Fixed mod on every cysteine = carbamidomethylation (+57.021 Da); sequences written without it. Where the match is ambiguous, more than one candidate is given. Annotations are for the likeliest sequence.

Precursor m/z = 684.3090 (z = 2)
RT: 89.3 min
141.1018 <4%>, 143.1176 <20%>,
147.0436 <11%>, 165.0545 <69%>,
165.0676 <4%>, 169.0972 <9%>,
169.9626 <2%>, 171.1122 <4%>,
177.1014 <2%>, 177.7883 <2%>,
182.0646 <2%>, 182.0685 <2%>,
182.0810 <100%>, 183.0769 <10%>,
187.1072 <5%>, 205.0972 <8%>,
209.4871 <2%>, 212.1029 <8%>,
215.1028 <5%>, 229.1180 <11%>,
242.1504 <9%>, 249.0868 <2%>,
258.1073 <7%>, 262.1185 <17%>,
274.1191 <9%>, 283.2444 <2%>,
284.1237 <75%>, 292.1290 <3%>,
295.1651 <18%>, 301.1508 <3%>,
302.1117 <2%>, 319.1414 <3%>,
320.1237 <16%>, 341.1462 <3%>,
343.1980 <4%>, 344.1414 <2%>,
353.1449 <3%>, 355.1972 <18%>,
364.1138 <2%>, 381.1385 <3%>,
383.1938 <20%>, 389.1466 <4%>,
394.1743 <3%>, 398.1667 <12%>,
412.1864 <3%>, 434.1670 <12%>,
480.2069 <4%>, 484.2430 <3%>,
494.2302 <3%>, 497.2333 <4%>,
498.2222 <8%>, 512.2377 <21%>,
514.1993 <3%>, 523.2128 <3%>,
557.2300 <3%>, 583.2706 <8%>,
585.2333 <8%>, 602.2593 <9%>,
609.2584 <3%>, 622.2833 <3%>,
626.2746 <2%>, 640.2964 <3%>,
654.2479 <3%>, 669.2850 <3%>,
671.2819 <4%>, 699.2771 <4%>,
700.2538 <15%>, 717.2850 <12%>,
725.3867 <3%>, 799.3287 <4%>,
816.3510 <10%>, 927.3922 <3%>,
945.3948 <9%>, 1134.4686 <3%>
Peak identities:
m/z 182.08: y1+
m/z 242.15: int AGL
m/z 258.11: int EAG
m/z 284.12: int PAD
m/z 292.13: a3+
m/z 295.17: y2+
m/z 302.11: b3-H2O+
m/z 319.14: int GFN
m/z 320.12: b3+
m/z 383.19: int PADV
m/z 398.17: int NPAD
m/z 434.17: b4+
m/z 512.24: int PADVE
m/z 583.27: int PADVEA
m/z 585.23: b6-NH3+
m/z 602.26: b6+
m/z 699.28: b7-H2O+
m/z 700.25: b7-NH3+
m/z 717.29: b7+
m/z 799.33: b8-NH3+
m/z 816.35: b8+
m/z 927.39: b9-H2O+
m/z 945.39: b9+
Rank 1: DGFNPADVEAGLY 99%
Mods: none
Chemical formula: C61H86N14O22
Monoisotopic mass: 1366.6041 Da
Error: -0.5 ppm
Protein: Methanethiol oxidase (SELENBP1, Q13228)
Precursor neutral mass: 1366.603 Da
Stretches of unproven order: D1-F3, P5-A6, A10-G11

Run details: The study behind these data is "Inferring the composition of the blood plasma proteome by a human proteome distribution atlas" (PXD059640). This sample is of Homo sapiens origin. The digest was prepared with trypsin. Spectra were recorded on Q Exactive using HCD fragmentation.